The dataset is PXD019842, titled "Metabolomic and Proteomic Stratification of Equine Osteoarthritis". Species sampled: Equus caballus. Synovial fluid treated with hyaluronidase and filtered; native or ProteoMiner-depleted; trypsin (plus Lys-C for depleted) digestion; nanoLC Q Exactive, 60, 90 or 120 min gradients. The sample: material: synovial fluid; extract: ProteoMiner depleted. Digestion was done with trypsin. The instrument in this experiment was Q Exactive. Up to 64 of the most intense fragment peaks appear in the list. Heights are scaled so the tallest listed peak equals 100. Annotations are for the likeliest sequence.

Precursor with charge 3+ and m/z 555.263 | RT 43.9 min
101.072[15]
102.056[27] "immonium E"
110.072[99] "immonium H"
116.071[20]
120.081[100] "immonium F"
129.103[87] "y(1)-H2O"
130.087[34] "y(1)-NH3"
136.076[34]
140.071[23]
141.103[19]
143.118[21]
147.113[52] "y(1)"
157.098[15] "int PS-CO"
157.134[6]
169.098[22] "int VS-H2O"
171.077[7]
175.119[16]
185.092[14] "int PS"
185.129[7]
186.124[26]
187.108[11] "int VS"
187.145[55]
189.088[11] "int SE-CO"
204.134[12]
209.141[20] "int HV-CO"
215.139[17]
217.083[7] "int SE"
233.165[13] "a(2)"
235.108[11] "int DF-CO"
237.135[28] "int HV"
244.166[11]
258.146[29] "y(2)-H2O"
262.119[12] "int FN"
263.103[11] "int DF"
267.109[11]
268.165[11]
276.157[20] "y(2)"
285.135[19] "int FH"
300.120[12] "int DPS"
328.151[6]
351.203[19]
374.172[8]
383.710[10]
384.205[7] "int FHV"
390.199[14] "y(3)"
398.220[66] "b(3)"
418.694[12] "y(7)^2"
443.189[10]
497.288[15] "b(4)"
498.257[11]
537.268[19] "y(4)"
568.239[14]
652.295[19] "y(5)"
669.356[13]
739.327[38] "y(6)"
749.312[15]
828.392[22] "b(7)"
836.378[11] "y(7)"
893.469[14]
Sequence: LFHVSEDPSDFNEK [near certain, 99%]
Modified residues: none
Elemental formula: C74H106N18O26
Monoisotopic mass: 1662.7526 Da
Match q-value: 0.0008
Order not fixed by the main ion series: L1-H3, S5-D7